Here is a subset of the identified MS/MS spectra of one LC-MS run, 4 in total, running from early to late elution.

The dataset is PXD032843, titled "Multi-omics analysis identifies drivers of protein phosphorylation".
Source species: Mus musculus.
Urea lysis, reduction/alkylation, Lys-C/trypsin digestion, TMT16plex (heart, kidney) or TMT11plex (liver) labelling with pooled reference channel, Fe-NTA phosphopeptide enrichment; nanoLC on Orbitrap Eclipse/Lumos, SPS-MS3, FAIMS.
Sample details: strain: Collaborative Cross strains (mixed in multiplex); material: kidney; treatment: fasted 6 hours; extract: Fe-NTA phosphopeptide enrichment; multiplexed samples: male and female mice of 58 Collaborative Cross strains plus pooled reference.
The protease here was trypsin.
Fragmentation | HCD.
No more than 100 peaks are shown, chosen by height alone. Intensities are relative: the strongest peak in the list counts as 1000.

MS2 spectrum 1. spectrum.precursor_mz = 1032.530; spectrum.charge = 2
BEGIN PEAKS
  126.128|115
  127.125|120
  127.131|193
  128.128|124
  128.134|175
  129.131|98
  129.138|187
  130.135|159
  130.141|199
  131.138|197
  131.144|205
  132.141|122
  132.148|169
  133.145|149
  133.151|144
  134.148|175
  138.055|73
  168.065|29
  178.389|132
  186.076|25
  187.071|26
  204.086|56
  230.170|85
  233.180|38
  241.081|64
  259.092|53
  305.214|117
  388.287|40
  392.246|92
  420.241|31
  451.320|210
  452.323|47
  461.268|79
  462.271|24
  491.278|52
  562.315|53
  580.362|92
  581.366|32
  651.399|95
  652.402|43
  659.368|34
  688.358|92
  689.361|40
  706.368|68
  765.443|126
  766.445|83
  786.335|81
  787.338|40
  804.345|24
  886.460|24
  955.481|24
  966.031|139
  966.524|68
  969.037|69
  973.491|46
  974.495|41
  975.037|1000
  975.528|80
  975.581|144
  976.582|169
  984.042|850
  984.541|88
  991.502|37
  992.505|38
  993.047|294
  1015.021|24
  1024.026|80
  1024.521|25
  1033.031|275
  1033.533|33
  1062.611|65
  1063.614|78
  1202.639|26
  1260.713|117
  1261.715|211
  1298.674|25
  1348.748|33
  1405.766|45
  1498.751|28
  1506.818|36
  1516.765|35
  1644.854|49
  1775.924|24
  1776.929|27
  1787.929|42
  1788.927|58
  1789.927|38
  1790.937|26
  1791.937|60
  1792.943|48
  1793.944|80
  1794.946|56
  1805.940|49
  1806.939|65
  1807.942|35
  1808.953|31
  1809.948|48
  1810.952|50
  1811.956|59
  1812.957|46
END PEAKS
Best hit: [TMTpro]-SS[Phospho]TGSPTSPINAEK[TMTpro] (fairly high, 85%) or [TMTpro]-SST[Phospho]GSPTSPINAEK[TMTpro] (very low, 5%)
Molecular formula: C72[13C]14H145N18[15N]4O33P | Matched intensity: 46% | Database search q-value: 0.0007
Assigned peaks under the best match: 126.128 [reporter ion], 127.125 [reporter ion], 127.131 [reporter ion], 128.128 [reporter ion], 128.134 [reporter ion], 129.131 [reporter ion], 129.138 [reporter ion], 130.135 [reporter ion], 130.141 [reporter ion], 131.138 [reporter ion], 131.144 [reporter ion], 132.141 [reporter ion], 132.148 [reporter ion], 133.145 [reporter ion], 133.151 [reporter ion], 134.148 [reporter ion], 305.214 [cleaved tag], 392.246 [b1], 451.320 [y1], 452.323 [y1 M+1], 461.268 [b2-H3PO4], 462.271 [b2-H3PO4 M+1], 562.315 [b3-H3PO4], 580.362 [y2], 581.366 [y2 M+1], 651.399 [y3], 652.402 [y3 M+1], 706.368 [b5-H3PO4], 765.443 [y4], 766.445 [y4 M+1], 786.335 [b5-H2O], 787.338 [b5-H2O M+1], 804.345 [b5], 975.581 [y6], 976.582 [y6 M+1], 991.502 [b8-H3PO4], 992.505 [b8-H3PO4 M+1], 1062.611 [y7], 1063.614 [y7 M+1], 1260.713 [y9]

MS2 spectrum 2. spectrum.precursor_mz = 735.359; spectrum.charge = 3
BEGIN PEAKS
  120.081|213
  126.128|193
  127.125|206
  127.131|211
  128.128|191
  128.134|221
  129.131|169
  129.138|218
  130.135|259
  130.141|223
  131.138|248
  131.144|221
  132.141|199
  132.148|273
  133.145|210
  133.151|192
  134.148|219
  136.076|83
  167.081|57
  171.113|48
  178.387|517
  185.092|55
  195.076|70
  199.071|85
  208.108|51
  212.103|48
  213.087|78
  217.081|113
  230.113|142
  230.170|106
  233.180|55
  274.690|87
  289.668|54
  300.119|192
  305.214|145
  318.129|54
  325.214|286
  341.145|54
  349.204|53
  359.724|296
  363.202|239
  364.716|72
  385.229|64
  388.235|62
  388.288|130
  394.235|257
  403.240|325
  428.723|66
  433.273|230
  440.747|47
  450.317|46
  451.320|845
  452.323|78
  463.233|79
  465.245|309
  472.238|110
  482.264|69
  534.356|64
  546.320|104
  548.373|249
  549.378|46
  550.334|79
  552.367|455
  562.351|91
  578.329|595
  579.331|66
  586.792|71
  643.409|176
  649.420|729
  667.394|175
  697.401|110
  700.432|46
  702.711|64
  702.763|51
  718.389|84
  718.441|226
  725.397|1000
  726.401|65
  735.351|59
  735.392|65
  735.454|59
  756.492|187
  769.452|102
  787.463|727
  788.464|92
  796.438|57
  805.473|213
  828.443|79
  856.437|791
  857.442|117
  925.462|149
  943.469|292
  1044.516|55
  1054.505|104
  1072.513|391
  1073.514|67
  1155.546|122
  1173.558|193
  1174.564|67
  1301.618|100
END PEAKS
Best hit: [TMTpro]-C[Carbamidomethyl]IFMSETQSS[Phospho]PTK[TMTpro] (high, 98%)
Molecular formula: C79[13C]14H153N18[15N]4O32PS2 | Matched intensity: 71% | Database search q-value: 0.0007 | Protein match: E3 SUMO-protein ligase PIAS2 (Pias2, Q8C5D8)
Assigned peaks: 120.081 [imm. F], 126.128 [reporter ion], 127.125 [reporter ion], 127.131 [reporter ion], 128.128 [reporter ion], 128.134 [reporter ion], 129.131 [reporter ion], 129.138 [reporter ion], 130.135 [reporter ion], 130.141 [reporter ion], 131.138 [reporter ion], 131.144 [reporter ion], 132.141 [reporter ion], 132.148 [reporter ion], 133.145 [reporter ion], 133.151 [reporter ion], 134.148 [reporter ion], 199.071 [internal SE-H2O], 212.103 [internal TQ-H2O], 217.081 [internal SE], 230.113 [internal TQ], 300.119 [internal SET-H2O], 305.214 [cleaved tag], 318.129 [internal SET], 325.214 [y3 2+], 359.724 [y4-H3PO4 2+], 403.240 [y5-H3PO4 2+], 451.320 [y1], 452.323 [y1 M+1], 465.245 [b1], 534.356 [y2-H2O], 550.334 [a2], 552.367 [y2], 578.329 [b2], 579.331 [b2 M+1], 649.420 [y3], 697.401 [a3], 718.441 [y4-H3PO4], 725.397 [b3], 726.401 [b3 M+1], 735.351 [precursor 3+], 805.473 [y5-H3PO4], 828.443 [a4], 856.437 [b4], 857.442 [b4 M+1], 925.462 [b5-H2O], 943.469 [b5], 1044.516 [a6], 1054.505 [b6-H2O], 1072.513 [b6], 1073.514 [b6 M+1], 1155.546 [b7-H2O], 1173.558 [b7], 1174.564 [b7 M+1], 1301.618 [b8]

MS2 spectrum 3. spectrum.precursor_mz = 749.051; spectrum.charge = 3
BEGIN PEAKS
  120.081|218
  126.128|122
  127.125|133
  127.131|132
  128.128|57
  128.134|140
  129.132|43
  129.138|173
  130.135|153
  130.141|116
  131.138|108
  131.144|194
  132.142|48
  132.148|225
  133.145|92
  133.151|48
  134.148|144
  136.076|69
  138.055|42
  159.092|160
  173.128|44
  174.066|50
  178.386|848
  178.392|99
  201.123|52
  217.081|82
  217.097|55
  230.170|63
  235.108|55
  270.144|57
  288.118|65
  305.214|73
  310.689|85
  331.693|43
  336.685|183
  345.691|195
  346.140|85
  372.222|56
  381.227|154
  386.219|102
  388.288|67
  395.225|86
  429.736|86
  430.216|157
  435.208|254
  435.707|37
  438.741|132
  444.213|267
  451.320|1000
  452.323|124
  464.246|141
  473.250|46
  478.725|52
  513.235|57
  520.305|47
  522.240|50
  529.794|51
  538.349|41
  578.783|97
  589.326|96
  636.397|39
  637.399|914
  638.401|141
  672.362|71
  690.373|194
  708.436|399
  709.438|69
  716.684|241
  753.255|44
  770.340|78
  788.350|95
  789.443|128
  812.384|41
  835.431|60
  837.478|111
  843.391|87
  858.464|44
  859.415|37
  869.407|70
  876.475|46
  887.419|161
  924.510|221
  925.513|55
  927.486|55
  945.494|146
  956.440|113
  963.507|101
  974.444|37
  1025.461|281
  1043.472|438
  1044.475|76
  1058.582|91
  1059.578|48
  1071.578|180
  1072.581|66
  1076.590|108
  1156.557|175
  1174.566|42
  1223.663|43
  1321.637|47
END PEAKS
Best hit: [TMTpro]-SQS[Phospho]TVSSIFSEAWK[TMTpro] (fairly high, 90%) or [TMTpro]-S[Phospho]QSTVSSIFSEAWK[TMTpro] (very low, 5%)
Molecular formula: C85[13C]14H156N19[15N]4O33P | Matched intensity: 63% | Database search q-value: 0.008 | Protein match: Ras association (RalGDS/AF-6) and pleckstrin homology domains 1 (Raph1, F2Z3U3)
Assigned peaks under the best match: 120.081 [imm. F], 126.128 [reporter ion], 127.125 [reporter ion], 127.131 [reporter ion], 128.128 [reporter ion], 128.134 [reporter ion], 129.132 [reporter ion], 129.138 [reporter ion], 130.135 [reporter ion], 130.141 [reporter ion], 131.138 [reporter ion], 131.144 [reporter ion], 132.142 [reporter ion], 132.148 [reporter ion], 133.145 [reporter ion], 133.151 [reporter ion], 134.148 [reporter ion], 159.092 [imm. W], 173.128 [internal TV-CO], 201.123 [internal TV], 217.081 [internal SE], 217.097 [internal FS-H2O], 235.108 [internal FS], 288.118 [internal SEA], 305.214 [cleaved tag], 310.689 [y2-NH3 2+], 451.320 [y1], 452.323 [y1 M+1], 520.305 [b2], 589.326 [b3-H3PO4], 637.399 [y2], 638.401 [y2 M+1], 690.373 [b4-H3PO4], 708.436 [y3], 709.438 [y3 M+1], 770.340 [b4-H2O], 788.350 [b4], 789.443 [b5-H3PO4], 837.478 [y4], 859.415 [a5], 869.407 [b5-H2O], 876.475 [b6-H3PO4], 887.419 [b5], 924.510 [y5], 925.513 [y5 M+1], 956.440 [b6-H2O], 963.507 [b7-H3PO4], 974.444 [b6], 1043.472 [b7-H2O], 1044.475 [b7-H2O M+1], 1071.578 [y6], 1072.581 [y6 M+1], 1076.590 [b8-H3PO4], 1156.557 [b8-H2O], 1174.566 [b8], 1223.663 [b9-H3PO4], 1321.637 [b9]

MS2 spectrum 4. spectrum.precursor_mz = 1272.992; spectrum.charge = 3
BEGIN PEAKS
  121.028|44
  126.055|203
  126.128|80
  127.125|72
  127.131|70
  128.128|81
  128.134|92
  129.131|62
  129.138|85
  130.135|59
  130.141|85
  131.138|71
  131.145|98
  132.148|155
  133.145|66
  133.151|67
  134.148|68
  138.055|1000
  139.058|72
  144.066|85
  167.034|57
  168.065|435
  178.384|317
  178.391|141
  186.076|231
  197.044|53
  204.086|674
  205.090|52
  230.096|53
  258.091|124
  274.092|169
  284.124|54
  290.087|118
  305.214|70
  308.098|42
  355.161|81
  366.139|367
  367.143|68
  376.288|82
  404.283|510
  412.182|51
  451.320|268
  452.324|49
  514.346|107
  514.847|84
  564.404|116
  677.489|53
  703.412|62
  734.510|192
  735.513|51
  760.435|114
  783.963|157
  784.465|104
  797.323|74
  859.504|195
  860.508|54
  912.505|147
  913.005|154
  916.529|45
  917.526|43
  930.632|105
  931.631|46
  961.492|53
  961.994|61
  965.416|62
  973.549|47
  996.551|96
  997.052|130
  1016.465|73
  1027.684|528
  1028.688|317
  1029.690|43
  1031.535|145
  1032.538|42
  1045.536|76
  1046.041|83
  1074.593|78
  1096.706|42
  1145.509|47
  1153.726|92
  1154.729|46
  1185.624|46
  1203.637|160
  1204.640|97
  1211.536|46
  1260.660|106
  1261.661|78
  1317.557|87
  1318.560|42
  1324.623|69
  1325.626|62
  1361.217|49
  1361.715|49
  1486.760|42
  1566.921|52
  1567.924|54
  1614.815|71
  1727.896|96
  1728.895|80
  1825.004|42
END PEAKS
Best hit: [TMTpro]-VPMAGVGGTEGPEQLPAPC[Carbamidomethyl]PSQTGS[Phospho]PPVGLIK[TMTpro] (high, 98%)
Molecular formula: C152[13C]14H273N38[15N]4O53PS2 | Matched intensity: 58% | Protein match: Ataxin-2-like protein (Atxn2l, Q7TQH0)
Assigned peaks: 126.128 [reporter ion], 127.125 [reporter ion], 127.131 [reporter ion], 128.128 [reporter ion], 128.134 [reporter ion], 129.131 [reporter ion], 129.138 [reporter ion], 130.135 [reporter ion], 130.141 [reporter ion], 131.138 [reporter ion], 131.145 [reporter ion], 132.148 [reporter ion], 133.145 [reporter ion], 133.151 [reporter ion], 134.148 [reporter ion], 230.096 [internal PC[Carbamidomethyl]-CO], 258.091 [internal PC[Carbamidomethyl]], 284.124 [internal EGP], 305.214 [cleaved tag], 355.161 [internal PEQ], 376.288 [a1], 404.283 [b1], 412.182 [internal GPEQ], 451.320 [y1], 452.324 [y1 M+1], 514.346 [y7 2+], 514.847 [y7 2+ M+1], 564.404 [y2], 677.489 [y3], 703.412 [b4], 734.510 [y4], 735.513 [y4 M+1], 760.435 [b5], 783.963 [y13-H3PO4 2+], 784.465 [y13-H3PO4 2+ M+1], 859.504 [b6], 860.508 [b6 M+1], 912.505 [y15-H3PO4 2+], 913.005 [y15-H3PO4 2+ M+1], 916.529 [b7], 917.526 [b7 M+1], 930.632 [y6], 931.631 [y6 M+1], 961.492 [y15 2+], 961.994 [y15 2+ M+1], 973.549 [b8], 996.551 [y17-H3PO4 2+], 997.052 [y17-H3PO4 2+ M+1], 1027.684 [y7], 1028.688 [y7 M+1], 1029.690 [y7 M+2], 1045.536 [y17 2+], 1046.041 [y17 2+ M+1], 1074.593 [b9], 1096.706 [y8-H3PO4], 1153.726 [y9-H3PO4], 1154.729 [y9-H3PO4 M+1], 1185.624 [b10-H2O], 1203.637 [b10], 1204.640 [b10 M+1], 1260.660 [b11], 1261.661 [b11 M+1], 1486.760 [b13], 1566.921 [y13-H3PO4], 1567.924 [y13-H3PO4 M+1], 1614.815 [b14], 1727.896 [b15], 1728.895 [b15 M+1]